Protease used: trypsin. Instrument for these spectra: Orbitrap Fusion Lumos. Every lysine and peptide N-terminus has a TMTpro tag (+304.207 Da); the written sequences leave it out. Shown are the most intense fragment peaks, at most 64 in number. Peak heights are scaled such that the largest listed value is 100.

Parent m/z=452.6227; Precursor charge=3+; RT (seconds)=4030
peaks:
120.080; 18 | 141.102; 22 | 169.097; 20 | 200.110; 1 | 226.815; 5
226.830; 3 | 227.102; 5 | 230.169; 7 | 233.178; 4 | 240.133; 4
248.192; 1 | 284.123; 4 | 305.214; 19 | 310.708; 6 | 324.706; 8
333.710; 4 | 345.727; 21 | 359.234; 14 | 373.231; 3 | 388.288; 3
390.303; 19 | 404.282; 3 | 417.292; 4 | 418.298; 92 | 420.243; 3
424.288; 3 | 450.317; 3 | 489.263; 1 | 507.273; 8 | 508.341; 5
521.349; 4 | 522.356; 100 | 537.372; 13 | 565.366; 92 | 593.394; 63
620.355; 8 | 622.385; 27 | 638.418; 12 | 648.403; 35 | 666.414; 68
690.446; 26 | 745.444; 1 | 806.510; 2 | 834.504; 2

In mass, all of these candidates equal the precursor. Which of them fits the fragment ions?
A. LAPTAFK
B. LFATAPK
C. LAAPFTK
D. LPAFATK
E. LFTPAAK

Answer: E (LFTPAAK). Series b and y, matched ions: 1 for A, 2 for B, 1 for C, 1 for D and 8 for E.

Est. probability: 0.95
Annotation: 120.080 imm F, 141.102 internal-PA-CO, 169.097 internal-PA, 240.133 internal-PAA, 305.214 tag ion, 345.727 y(4)²⁺, 390.303 a(1), 418.298 b(1), 522.356 y(2), 537.372 a(2), 565.366 b(2), 593.394 y(3), 638.418 a(3), 648.403 b(3)-H2O, 666.414 b(3), 690.446 y(4), 806.510 a(5), 834.504 b(5)